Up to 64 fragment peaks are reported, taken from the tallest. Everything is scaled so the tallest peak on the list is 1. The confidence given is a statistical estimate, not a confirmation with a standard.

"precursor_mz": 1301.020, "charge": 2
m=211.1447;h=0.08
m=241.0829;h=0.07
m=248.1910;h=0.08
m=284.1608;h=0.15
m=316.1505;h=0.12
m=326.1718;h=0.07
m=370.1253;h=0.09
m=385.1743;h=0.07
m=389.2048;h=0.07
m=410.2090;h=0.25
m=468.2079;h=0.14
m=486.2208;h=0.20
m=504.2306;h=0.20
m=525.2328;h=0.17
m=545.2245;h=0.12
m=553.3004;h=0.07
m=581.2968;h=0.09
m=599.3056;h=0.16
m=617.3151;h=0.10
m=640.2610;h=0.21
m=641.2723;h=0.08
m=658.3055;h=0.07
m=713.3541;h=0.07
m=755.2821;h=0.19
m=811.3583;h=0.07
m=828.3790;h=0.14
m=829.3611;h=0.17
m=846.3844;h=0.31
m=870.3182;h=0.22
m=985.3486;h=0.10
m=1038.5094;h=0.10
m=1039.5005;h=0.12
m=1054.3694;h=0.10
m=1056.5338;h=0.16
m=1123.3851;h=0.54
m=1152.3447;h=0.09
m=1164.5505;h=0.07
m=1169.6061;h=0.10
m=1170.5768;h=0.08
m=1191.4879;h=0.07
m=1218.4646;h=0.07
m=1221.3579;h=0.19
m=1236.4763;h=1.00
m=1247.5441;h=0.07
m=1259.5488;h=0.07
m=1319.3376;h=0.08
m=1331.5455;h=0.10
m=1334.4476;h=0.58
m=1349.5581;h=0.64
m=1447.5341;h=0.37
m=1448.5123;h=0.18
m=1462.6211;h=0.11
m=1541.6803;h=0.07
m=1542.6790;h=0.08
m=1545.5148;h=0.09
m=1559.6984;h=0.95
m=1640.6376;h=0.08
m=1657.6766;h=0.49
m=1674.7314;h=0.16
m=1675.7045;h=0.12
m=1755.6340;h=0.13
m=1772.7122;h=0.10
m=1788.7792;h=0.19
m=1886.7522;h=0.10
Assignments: y3 +NDR[Label:13C(6)] (410.2090) | y4 +D (525.2328) | y5 +D (640.2610) | y6 +D (755.2821) | y7 +D (870.3182) | y8 +D (985.3486) | y9 +S[Phospho] (1152.3447) | y10 +S[Phospho] (1319.3376) | y12 +IL (1545.5148) | y14 +PI (1755.6340) | b4 (389.2048) | b5 +D (504.2306) | b6 +L (617.3151) | b8 +ND (846.3844) | b10 +PI (1056.5338) | b11 +I (1169.6061) | y9-98 (1054.3694) | y10-98 (1221.3579) | y11-98 (1334.4476) | y12-98 (1447.5341) | y14-98 (1657.6766) | y15-98 (1772.7122) | y16-98 (1886.7522) | b3-18 (284.1608) | b5-18 (486.2208) | b6-18 (599.3056) | b7-18 (713.3541) | b8-18 (828.3790) | b8-17 (829.3611) | b10-18 (1038.5094) | b10-17 (1039.5005) | internal PI (211.1447) | internal LSD (316.1505) | internal DPI (326.1718)
Peptide: TSLSDLNDPIILS[Phospho]S[Phospho]DDDDDNDR[Label:13C(6)] (secure)
Elemental formula: C91[13C]6H157N27O52P2
From protein: Sentrin-specific protease 6 (SENP6, Q9GZR1)
Protein positions: 323-344
Neutral mass: 2600.025 Da

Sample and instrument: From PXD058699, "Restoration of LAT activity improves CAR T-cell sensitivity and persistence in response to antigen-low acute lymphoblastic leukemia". Organism: Homo sapiens. The sample: strain: Jurkat (CD22BBz CAR clone) co-incubated with NALM6; material: cells; time: 15 min co-incubation; extract: phosphopeptides (TiO2 and Fe-NTA enrichment); fraction: high pH fraction 6. The protease here was trypsin. Instrument: Q Exactive HF-X (fragmentation by HCD).